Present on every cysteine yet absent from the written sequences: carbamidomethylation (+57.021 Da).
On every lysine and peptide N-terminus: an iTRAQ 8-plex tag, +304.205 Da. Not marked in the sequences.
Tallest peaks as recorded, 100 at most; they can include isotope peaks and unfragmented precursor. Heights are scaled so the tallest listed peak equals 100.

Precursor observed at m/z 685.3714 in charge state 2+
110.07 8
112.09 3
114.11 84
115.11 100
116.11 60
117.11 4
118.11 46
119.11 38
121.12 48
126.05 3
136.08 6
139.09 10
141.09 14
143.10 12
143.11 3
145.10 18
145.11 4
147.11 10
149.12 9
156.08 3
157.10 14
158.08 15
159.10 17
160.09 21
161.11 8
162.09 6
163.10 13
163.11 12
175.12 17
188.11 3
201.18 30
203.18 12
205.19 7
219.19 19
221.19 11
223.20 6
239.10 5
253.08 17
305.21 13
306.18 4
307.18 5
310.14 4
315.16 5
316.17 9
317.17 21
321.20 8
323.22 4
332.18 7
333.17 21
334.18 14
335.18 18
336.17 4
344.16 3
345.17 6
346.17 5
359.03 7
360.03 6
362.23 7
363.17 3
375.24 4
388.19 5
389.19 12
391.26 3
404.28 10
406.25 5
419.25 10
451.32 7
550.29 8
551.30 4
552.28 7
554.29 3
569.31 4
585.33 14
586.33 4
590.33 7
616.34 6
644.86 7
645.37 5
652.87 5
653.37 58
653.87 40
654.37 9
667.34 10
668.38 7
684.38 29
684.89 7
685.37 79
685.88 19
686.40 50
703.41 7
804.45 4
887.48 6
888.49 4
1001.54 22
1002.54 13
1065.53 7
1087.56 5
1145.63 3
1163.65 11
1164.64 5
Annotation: 175.12 -> y1, 590.33 -> y5, 703.41 -> y6, 804.45 -> y7, 419.25 -> b1, 667.34 -> b3, 391.26 -> a1, 653.37 -> precursor-CH4SO 2+, 685.37 -> precursor 2+, 112.09 -> imm R-NH3, 114.11 -> reporter ion, 115.11 -> reporter ion, 116.11 -> reporter ion, 117.11 -> reporter ion, 118.11 -> reporter ion, 119.11 -> reporter ion, 121.12 -> reporter ion, 653.87 -> precursor-CH4SO 2+ isotope, 654.37 -> precursor-CH4SO 2+ 2nd isotope, 685.88 -> precursor 2+ isotope
First choice: NM[Oxidation]TISLQSR
Est. probability: 90%
Chemical formula: C49[13C]7H100N17[15N]O19S | Calculated mass: 1368.7338 Da | Bonds covered: 5 of 8 | Observed mass: 1368.728 Da | Order not fixed by the main ion series: S5-S8

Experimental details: Sample: Penaeus vannamei. Conditions of this sample: material: hepatopancreas; treatment: white spot syndrome virus infection; time: 12 h post infection. The enzyme used for digestion was trypsin. Instrument = Q Exactive HF.